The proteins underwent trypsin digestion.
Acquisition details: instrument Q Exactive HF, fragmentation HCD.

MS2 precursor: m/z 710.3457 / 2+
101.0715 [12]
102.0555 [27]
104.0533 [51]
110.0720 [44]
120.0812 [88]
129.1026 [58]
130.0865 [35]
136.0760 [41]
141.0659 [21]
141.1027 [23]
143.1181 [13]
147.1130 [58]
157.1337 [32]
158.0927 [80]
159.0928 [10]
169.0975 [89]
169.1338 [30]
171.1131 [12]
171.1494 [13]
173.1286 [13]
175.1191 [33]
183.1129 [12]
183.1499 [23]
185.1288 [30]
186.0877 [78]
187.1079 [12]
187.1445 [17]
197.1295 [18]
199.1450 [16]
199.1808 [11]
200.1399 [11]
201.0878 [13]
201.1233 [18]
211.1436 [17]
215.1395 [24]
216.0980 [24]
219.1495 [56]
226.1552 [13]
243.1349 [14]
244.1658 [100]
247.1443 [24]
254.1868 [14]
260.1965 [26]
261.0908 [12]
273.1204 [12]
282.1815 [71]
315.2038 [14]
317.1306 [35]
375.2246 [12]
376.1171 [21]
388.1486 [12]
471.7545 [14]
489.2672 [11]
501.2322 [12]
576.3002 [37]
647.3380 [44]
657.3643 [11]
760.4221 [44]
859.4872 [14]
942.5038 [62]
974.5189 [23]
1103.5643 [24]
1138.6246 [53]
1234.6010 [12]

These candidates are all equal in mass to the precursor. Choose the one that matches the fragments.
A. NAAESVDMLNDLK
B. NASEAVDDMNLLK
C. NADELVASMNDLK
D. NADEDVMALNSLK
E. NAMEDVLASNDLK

E: NAMEDVLASNDLK. b and y ions matched in the spectrum: 6 for A, 5 for B, 6 for C, 4 for D and 13 for E.

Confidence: secure, 99%
Assignments: y1 at 147.11, y2 at 260.20, y3 at 375.22, y4 at 489.27, y5 at 576.30, y6 at 647.34, y7 at 760.42, y8 at 859.49, y9 at 974.52, y10 at 1103.56, y11 at 1234.60, b2 at 186.09, b3 at 317.13, y1-H2O at 129.10, y1-NH3 at 130.09, a2 at 158.09, internal-ASN at 273.12, internal-MED at 376.12, internal-ASND at 388.15, immonium E at 102.06, immonium M at 104.05